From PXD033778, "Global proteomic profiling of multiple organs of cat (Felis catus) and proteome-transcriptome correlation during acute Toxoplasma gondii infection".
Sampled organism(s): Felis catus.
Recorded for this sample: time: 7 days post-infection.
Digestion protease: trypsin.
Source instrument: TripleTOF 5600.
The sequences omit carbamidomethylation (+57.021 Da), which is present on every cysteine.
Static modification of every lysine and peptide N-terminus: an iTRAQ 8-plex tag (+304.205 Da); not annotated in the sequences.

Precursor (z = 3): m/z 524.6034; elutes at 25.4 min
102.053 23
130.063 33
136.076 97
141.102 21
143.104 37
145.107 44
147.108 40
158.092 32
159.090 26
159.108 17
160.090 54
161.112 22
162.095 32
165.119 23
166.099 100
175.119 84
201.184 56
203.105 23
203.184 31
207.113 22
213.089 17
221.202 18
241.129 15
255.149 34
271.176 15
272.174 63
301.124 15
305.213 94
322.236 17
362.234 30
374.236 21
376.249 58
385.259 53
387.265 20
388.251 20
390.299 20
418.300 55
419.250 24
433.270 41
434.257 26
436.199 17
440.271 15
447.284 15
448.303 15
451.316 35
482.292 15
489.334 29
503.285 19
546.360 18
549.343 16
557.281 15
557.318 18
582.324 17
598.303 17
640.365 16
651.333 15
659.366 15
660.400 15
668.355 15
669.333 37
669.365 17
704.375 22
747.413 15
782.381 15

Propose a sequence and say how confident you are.
1) QLNENSYFPR (strong, 90%)

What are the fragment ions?
* 175.119 = y1
* 272.174 = y2
* 669.333 = y5
* 433.270 = b1
* 546.360 = b2
* 660.400 = b3
* 158.092 = y1-NH3
* 255.149 = y2-NH3
* 651.333 = y5-H2O
* 136.076 = Y immonium
* 305.213 = whole tag

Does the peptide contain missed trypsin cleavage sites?
Missed cleavages: none.

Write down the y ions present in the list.
y1, y2 and y5.

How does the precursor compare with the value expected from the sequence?
Since the calculated m/z is 524.6088, the error works out to -10.4 ppm.

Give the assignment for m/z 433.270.
Assignment for m/z 433.270: b1, i.e. the first residue (Q), charge 1+.